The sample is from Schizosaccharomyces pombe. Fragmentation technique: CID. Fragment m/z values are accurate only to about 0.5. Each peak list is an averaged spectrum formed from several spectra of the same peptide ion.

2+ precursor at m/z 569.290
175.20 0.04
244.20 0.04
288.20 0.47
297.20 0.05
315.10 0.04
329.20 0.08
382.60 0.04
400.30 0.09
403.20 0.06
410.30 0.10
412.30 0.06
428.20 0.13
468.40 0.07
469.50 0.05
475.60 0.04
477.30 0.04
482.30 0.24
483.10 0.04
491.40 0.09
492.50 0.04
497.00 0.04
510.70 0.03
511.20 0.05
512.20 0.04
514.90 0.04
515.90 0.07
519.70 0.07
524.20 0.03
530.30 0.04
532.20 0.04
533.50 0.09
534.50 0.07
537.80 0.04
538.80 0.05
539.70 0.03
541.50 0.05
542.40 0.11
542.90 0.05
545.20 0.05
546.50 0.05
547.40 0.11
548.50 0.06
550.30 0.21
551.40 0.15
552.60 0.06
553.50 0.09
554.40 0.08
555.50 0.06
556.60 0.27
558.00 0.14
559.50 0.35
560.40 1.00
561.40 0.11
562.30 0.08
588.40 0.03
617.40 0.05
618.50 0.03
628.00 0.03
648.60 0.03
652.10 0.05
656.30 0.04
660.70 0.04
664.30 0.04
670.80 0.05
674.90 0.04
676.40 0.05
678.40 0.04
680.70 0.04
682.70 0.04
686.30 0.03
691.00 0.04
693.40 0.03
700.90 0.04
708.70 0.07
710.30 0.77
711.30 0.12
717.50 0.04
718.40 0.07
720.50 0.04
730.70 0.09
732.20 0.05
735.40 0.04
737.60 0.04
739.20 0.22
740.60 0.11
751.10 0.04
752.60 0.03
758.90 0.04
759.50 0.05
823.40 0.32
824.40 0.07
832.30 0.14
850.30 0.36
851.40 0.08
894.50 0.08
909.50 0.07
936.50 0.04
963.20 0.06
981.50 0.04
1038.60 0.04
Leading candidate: VGSAIC[Carbamidomethyl]FDIR (confidence 0.99)
PTMs: carbamidomethylation on C6 | Elemental formula: C49H80N14O15S | Theoretical neutral mass: 1136.5648 Da | Protein match: Probable hydrolase nit2 (nit2, O94660) | Position in protein: 151-160 | Order not shown by the fragments: V1-G2
Marked peaks: 175.20 (y1); 244.20 (b3); 288.20 (y2); 297.20 (b4-H2O); 315.10 (b4); 403.20 (y3); 410.30 (b5-H2O); 428.20 (b5); 482.30 (y8-H2O++); 491.40 (y8++); 550.30 (y4); 560.40 (precursor-H2O++); 710.30 (y5); 711.30 (y5 isotope); 735.40 (b7); 823.40 (y6); 824.40 (y6 isotope); 832.30 (b8-H2O); 850.30 (b8); 851.40 (b8 isotope); 894.50 (y7); 981.50 (y8)